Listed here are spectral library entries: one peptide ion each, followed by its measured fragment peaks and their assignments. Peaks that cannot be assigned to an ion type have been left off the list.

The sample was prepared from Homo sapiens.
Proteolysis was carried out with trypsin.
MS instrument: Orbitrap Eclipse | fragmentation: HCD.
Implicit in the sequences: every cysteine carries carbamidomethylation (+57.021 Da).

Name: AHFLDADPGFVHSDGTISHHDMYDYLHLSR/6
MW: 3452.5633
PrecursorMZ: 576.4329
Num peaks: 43
110.071 661 immonium H
120.081 159 immonium F
136.075 340 immonium Y
175.119 78 y1
209.103 605 b2
256.650 467 y4^2
262.151 99 y2
302.098 125 int(DAD)
302.150 252 int(PGF)
313.192 119 y5^2
328.163 117 b6^2
356.171 699 b3
375.235 401 y3
376.671 72 b7-H2O^2
385.677 277 b7^2
394.724 277 y6^2
401.218 107 int(PGFV)
469.255 293 b4
483.890 207 y11^3
512.293 660 y4
566.272 113 b5-H2O
573.600 103 precursor-NH3^6
573.766 117 precursor-NH3^6+i
584.282 909 b5
625.377 194 y5
627.324 119 a6
637.309 69 b6-H2O
647.799 783 y10-H2O^2
655.318 999 b6
656.801 153 y10^2
687.308 75 y17^3
716.323 225 y18^3
725.330 302 y11^2
752.335 76 b7-H2O
762.009 226 y19^3
770.345 972 b7
788.439 175 y6
837.376 70 y13^2
837.876 87 y13^2+i
903.466 120 y7
1066.527 80 y8
1197.566 72 y9
1312.594 117 y10
Confidence: 99%

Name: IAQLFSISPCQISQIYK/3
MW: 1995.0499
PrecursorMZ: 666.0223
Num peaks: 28
120.080 232 immonium F
129.102 127 y1-H2O
133.043 65 immonium C(cam)
136.075 78 immonium Y
147.112 184 y1
157.133 95 a2
185.128 211 b2
310.176 230 y2
313.187 298 b3
329.182 63 int(QIS)
386.149 207 int(PCQ)
431.245 82 y7-H2O^2
460.254 68 int(AQLF)
520.264 71 y8^2
568.792 999 y9^2
573.340 141 b5
612.307 262 y10^2
638.351 462 y5
642.360 65 b6-H2O
660.331 759 y11-NH3^2
712.367 66 y12^2
751.434 233 y6
755.445 134 b7-H2O
777.389 74 y13-NH3^2
860.482 92 b8
879.493 274 y7
1039.526 152 y8
1136.576 486 y9
Confidence: 99%

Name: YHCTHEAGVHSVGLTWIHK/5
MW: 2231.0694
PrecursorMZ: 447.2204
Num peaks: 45
110.071 875 immonium H
129.102 295 y1-H2O
130.086 127 y1-NH3
136.076 460 immonium Y
147.113 213 y1
159.092 999 immonium W
159.113 199 int(SV-CO)
187.107 64 int(SV)
199.131 76 y3^2
223.155 95 int(IH-CO)
251.150 370 int(IH)
266.162 337 y2-H2O
273.135 107 a2
284.172 609 y2
292.172 62 y4^2
301.130 329 b2
342.695 75 y5^2
350.137 96 b5^2
397.257 402 y3
398.170 166 b10^3
414.659 112 b6^2
427.182 273 b11^3
427.748 72 y7^2
437.229 85 int(WIH)
443.618 251 precursor-H2O^5
443.820 359 precursor-NH3^5
444.020 209 precursor-NH3^5+i
444.220 94 precursor-NH3^5+2i
460.202 61 b12^3
461.159 72 b3
478.688 196 b8^2
479.211 446 b13^3
516.907 62 b14^3
528.223 122 b9^2
550.589 100 b15^3
583.337 306 y4
596.754 93 b10^2
631.265 104 b11-H2O^2
640.269 101 b11^2
684.384 164 y5
718.314 232 b13^2
774.855 59 b14^2
775.359 74 b14^2+i
854.489 91 y7
1055.440 64 b9
Confidence: 99%